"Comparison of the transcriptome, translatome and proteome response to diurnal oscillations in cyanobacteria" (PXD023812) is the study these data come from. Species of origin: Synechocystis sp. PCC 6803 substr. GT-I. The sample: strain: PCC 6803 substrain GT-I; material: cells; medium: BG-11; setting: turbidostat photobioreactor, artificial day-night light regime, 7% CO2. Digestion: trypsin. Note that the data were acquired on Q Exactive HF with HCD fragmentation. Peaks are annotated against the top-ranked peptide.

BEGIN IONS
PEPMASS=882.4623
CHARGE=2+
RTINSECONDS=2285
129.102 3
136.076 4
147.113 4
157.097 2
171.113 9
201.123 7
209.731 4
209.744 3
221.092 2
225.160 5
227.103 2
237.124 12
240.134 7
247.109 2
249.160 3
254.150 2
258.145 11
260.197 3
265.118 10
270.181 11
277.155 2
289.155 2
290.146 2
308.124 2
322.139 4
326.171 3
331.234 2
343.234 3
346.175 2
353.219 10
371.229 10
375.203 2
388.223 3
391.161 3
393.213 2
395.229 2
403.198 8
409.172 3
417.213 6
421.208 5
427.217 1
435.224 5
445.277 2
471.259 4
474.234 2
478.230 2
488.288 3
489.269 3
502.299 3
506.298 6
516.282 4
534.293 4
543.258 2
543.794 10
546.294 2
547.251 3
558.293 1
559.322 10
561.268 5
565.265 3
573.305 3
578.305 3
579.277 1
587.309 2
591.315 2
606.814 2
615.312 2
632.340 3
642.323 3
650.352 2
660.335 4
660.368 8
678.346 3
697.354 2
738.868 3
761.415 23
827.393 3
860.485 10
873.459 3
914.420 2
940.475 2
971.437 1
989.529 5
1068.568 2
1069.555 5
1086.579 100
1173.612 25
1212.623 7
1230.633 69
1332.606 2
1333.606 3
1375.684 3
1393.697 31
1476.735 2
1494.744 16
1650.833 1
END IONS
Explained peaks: {"129.10": "y1-H2O+", "136.08": "Imm-Y", "147.11": "y1+", "157.10": "internal GV", "171.11": "b2+", "201.12": "internal VT", "221.09": "internal YG", "227.10": "internal PE", "237.12": "internal TY-CO", "240.13": "internal GVT-H2O", "247.11": "internal TY-H2O", "258.15": "internal GVT", "260.20": "y2+", "265.12": "internal TY", "270.18": "b3+", "308.12": "internal YGS", "322.14": "internal TYG", "326.17": "internal PEV", "331.23": "y3+", "343.23": "a4+", "353.22": "b4-H2O+", "371.23": "b4+", "409.17": "internal TYGS", "421.21": "internal GVTY", "427.22": "internal PEVT", "445.28": "y4+", "502.30": "y5+", "506.30": "a5+", "516.28": "b5-H2O+", "534.29": "b5+", "543.79": "y11++", "559.32": "y6+", "573.31": "b6-H2O+", "578.31": "y12-H2O++", "587.31": "y12++", "591.32": "b6+", "606.81": "y13-H2O++", "650.35": "a7+", "660.34": "b7-H2O+", "660.37": "y7+", "678.35": "b7+", "697.35": "y14++", "738.87": "y15-H2O++", "761.42": "y8+", "860.49": "y9+", "873.46": "precursor-H2O++", "989.53": "y10+", "1068.57": "y11-H2O+", "1069.56": "y11-NH3+", "1086.58": "y11+", "1173.61": "y12+", "1212.62": "y13-H2O+", "1230.63": "y13+", "1375.68": "y14-H2O+", "1393.70": "y14+", "1476.74": "y15-H2O+", "1494.74": "y15+", "1650.83": "y17+"}
Leading candidate: IGVTYGSPEVTTGGNALK
Conf.: 99%
Modifications: none
Elemental formula: C77H126N20O27
Theoretical neutral mass: 1762.9101 Da
Precursor error: -0.0 ppm
Matched intensity: 82%
Bond coverage: 17 of 17
Protein: Protein RecA (recA, P74737)
Protein positions: 201-218